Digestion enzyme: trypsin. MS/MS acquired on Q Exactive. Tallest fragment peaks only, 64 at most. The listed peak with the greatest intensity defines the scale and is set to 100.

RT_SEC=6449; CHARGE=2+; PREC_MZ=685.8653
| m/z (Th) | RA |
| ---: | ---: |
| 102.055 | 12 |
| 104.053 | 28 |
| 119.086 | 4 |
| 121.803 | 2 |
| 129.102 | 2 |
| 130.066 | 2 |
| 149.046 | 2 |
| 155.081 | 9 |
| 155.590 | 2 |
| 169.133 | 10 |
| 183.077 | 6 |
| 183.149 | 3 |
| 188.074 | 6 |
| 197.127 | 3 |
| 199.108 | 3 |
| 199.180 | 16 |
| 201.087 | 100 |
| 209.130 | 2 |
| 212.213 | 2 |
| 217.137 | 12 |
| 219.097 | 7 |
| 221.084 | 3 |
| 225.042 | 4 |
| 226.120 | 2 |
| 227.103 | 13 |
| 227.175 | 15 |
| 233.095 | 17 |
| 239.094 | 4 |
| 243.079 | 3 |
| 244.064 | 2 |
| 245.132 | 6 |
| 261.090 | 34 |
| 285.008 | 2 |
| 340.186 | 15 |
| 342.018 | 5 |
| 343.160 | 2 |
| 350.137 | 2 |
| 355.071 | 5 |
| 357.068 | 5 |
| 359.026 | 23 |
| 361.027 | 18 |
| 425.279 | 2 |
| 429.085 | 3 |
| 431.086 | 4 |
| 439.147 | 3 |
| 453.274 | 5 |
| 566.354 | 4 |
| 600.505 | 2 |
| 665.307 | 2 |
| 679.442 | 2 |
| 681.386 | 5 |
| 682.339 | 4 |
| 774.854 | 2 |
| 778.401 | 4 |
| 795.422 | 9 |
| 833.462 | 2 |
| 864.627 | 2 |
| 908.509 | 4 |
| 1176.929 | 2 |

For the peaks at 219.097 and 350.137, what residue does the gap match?
The residue matching the gap of 131.040 is methionine (M), residue mass 131.040.

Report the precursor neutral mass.
The calculation (m/z − 1.00728) × 2 returns 1369.716 Da.

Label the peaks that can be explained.
y(2)-H2O	201.087
int(ME)	261.090
imm M	104.053
int(ME-CO)	233.095
a(2)	199.180
int(PEL)	340.186
b(2)	227.175
int(PE)	227.103
imm E	102.055
int(LM-CO)	217.137
b(7)	795.422
y(2)	219.097
int(LM)	245.132
b(6)	682.339
b(7)-NH3	778.401
int(PELLL)	566.354
b(8)	908.509
int(PE-CO)	199.108
int(ME-H2O)	243.079
y(3)	350.137
b(6)-NH3	665.307
int(LND)	343.160

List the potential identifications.
LLNDPELLLMEA (firm)

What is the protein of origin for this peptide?
Dihydrolipoamide acetyltransferase component of pyruvate dehydrogenase complex (pdhC, A0A0B6AUJ8), residues 422 to 433.